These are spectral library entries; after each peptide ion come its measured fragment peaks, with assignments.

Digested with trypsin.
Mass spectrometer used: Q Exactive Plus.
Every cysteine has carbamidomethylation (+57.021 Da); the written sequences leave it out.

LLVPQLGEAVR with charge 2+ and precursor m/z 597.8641
84.045; 0.03 = E-H2O immonium
84.081; 0.07
86.097; 0.33 = L/I immonium
101.071; 0.03 = Q immonium
110.071; 0.04
120.081; 0.08
127.087; 0.04
129.102; 0.08
130.065; 0.01
130.086; 0.03
136.075; 0.12
147.112; 0.06
159.091; 0.01
169.133; 0.02 = internal VP-CO
175.089; 0.03
175.118; 0.06 = y1
197.127; 0.01 = internal VP
198.124; 0.04 = internal PQ-CO
199.180; 0.36 = a2
199.198; 0.01
203.084; 0.03
204.134; 0.01
226.118; 0.18 = internal PQ
227.175; 0.83 = b2
235.144; 0.04
278.112; 0.01
326.242; 0.06 = b3
339.202; 0.05 = internal PQL
345.224; 0.03 = y3
377.711; 0.03 = y7-H2O++
426.732; 0.09 = y8-NH3++
435.244; 0.69 = y8++
484.779; 0.10 = y9++
531.286; 0.13 = y5
644.370; 0.19 = y6
772.428; 0.09 = y7
852.460; 0.02 = y8-NH3
869.481; 1.00 = y8
917.534; 0.03
968.547; 0.13 = y9
Chance of being right: 99%

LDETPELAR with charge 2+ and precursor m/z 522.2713
84.045; 0.08 = E-H2O immonium
84.081; 0.07
86.097; 1.00 = L/I immonium
88.040; 0.05 = D immonium
101.071; 0.04
102.055; 0.08 = E immonium
110.071; 0.05
120.081; 0.13
129.102; 0.10
130.086; 0.05
133.061; 0.09
136.076; 0.07
147.112; 0.06
175.119; 0.10 = y1
183.113; 0.15
200.139; 0.10
201.123; 0.31 = a2
213.087; 0.06 = internal ET-H2O
215.139; 0.07 = internal EL-CO
229.118; 0.41 = b2
231.098; 0.05 = internal ET
243.134; 0.18 = internal EL
245.076; 0.08 = internal DE
246.155; 0.05 = y2
263.102; 0.06
280.129; 0.24
293.171; 0.16 = y5++
301.060; 0.04
346.124; 0.10 = internal DET
358.159; 0.11 = b3
359.238; 0.08 = y3
373.206; 0.04
390.205; 0.04
459.205; 0.04 = b4
585.335; 0.90 = y5
686.384; 0.25 = y6
797.412; 0.08 = y7-H2O
815.425; 0.32 = y7
912.441; 0.05 = y8-H2O
930.449; 0.23 = y8
Chance of being right: 99%

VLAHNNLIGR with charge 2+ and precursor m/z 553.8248
86.097; 0.53 = L/I immonium
110.072; 0.47 = H immonium
136.076; 0.05
175.119; 0.15 = y1
181.108; 0.11 = internal AH-CO
183.149; 0.07
185.165; 0.51 = a2
192.077; 0.06
197.129; 0.05
209.103; 0.26 = internal AH
211.144; 0.06
213.160; 0.39 = b2
229.092; 0.07 = internal NN
232.140; 0.19 = y2
244.092; 0.09
252.110; 0.05 = internal HN
312.156; 0.05
326.147; 0.05
345.224; 0.08 = y3
393.259; 0.11 = a4
403.717; 0.10 = y7-NH3++
412.230; 1.00 = y7++
421.255; 0.07 = b4
422.205; 0.05
423.206; 0.06
430.230; 0.11
439.232; 0.11 = y8-NH3++
440.227; 0.05
447.748; 0.62 = y8++
458.307; 0.08 = y4
495.781; 0.05 = y9-NH3++
504.290; 0.38 = y9++
536.299; 0.06
545.313; 0.10 = precursor-NH3++
572.351; 0.18 = y5
669.373; 0.07 = y6-NH3
686.393; 0.82 = y6
823.452; 0.37 = y7
894.490; 0.52 = y8
1007.580; 0.05 = y9
Chance of being right: 99%

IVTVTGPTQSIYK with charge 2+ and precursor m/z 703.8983
110.071; 0.13
129.102; 0.21 = y1-H2O
136.076; 0.05 = Y immonium
147.113; 0.13 = y1
173.128; 0.32 = internal VT-CO
185.165; 0.66 = a2
201.123; 0.51 = internal VT
202.082; 0.04
213.160; 0.51 = b2
245.076; 0.09
270.182; 0.05
296.196; 0.31 = b3-H2O
302.170; 0.12 = internal TVT
310.175; 0.10 = y2
314.207; 0.30 = b3
367.269; 0.04
395.265; 0.16 = b4-H2O
397.243; 0.05
496.313; 0.05 = b5-H2O
497.760; 0.09 = y9++
510.287; 0.09 = y4
514.325; 0.05 = b5
578.304; 0.10
588.306; 0.09
588.813; 0.11 = y11-H2O++
649.317; 0.05
650.321; 0.11
686.354; 0.10
687.341; 0.13
695.366; 0.04
819.420; 0.21 = y7-NH3
836.451; 0.33 = y7
837.444; 0.11
860.463; 0.18
861.461; 0.20
893.472; 0.75 = y8
994.519; 1.00 = y9
1093.582; 0.22 = y10
1176.582; 0.10
1194.637; 0.56 = y11
Chance of being right: 99%